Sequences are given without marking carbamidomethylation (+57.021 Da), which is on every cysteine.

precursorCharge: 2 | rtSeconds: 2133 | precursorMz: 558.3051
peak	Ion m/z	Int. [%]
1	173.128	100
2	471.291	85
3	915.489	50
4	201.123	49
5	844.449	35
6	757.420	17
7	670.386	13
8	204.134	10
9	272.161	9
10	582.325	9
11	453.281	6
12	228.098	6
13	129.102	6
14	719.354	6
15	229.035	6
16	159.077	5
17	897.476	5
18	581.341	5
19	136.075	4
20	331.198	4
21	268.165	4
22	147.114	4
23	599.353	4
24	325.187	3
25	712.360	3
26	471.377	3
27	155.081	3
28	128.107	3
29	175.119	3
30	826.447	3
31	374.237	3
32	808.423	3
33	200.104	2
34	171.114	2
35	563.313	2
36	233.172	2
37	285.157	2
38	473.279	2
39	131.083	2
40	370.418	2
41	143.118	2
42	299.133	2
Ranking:
1. SLASSAQPGLGK 99%
Theoretical neutral mass: 1114.5982 Da
From protein: Centrosomal protein of 170 kDa protein B (CEP170B, Q9Y4F5)
Position in protein: 1527-1538
Protein's organism: Homo sapiens
Precursor neutral mass: 1114.596 Da
Residues whose order the peaks leave open: S1-L2, G9-L10
Annotation: 129.102 y1-H2O+, 131.083 int AS-CO, 143.118 int GL-CO, 147.114 y1+, 155.081 int PG, 159.077 int AS, 171.114 int GL, 173.128 a2+, 200.104 int AQ, 201.123 b2+, 204.134 y2+, 268.165 int PGL, 272.161 b3+, 325.187 int PGLG, 374.237 y4+, 471.291 y5+, 582.325 y6-NH3+, 599.353 y6+, 670.386 y7+, 757.420 y8+, 826.447 y9-H2O+, 844.449 y9+, 897.476 y10-H2O+, 915.489 y10+

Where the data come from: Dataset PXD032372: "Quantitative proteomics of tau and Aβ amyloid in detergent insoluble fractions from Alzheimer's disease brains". Species: Homo sapiens. Recorded for this sample: material: frontal cortex; clinical group: Alzheimer's disease. Protein digestion was performed with trypsin. Spectra from Orbitrap Eclipse, fragmentation method HCD.